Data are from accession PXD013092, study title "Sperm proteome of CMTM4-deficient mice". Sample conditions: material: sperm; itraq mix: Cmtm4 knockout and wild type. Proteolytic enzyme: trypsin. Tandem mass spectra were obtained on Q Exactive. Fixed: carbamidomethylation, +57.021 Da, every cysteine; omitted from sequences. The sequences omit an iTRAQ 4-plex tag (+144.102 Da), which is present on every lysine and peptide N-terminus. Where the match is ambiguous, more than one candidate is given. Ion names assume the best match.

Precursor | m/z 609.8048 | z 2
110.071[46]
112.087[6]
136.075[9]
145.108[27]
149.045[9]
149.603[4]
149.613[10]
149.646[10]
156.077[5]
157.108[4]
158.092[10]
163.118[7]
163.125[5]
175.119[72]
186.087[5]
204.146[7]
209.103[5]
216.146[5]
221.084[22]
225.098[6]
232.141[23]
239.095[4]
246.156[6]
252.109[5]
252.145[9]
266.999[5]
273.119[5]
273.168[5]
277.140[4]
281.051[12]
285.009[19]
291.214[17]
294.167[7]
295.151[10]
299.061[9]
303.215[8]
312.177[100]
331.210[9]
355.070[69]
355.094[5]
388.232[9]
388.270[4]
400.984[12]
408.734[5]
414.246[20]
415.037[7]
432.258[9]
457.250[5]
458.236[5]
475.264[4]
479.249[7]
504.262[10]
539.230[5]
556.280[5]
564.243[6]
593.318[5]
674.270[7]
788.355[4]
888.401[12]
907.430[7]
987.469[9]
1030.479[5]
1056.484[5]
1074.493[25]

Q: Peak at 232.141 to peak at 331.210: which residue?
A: Observed 99.069, residue mass 99.068, matched to valine (V).

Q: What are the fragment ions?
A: 175.119: y1 +R; 312.177: y2 +H; 674.270: y5 +SCD; 888.401: y7 +TL; 987.469: y8 +V; 232.141: b1 +S; 331.210: b2 +V; 432.258: b3 +T; 907.430: b7; 157.108: y1-H2O; 158.092: y1-NH3; 294.167: y2-H2O; 295.151: y2-NH3; 414.246: b3-H2O; 204.146: a1; 303.215: a2; 110.071: imm(H); 112.087: imm(R-NH3); 145.108: tag ion

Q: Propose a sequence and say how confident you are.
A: SVTLSCDHR
How sure: confident

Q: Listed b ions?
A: b1, b2, b3 and b7.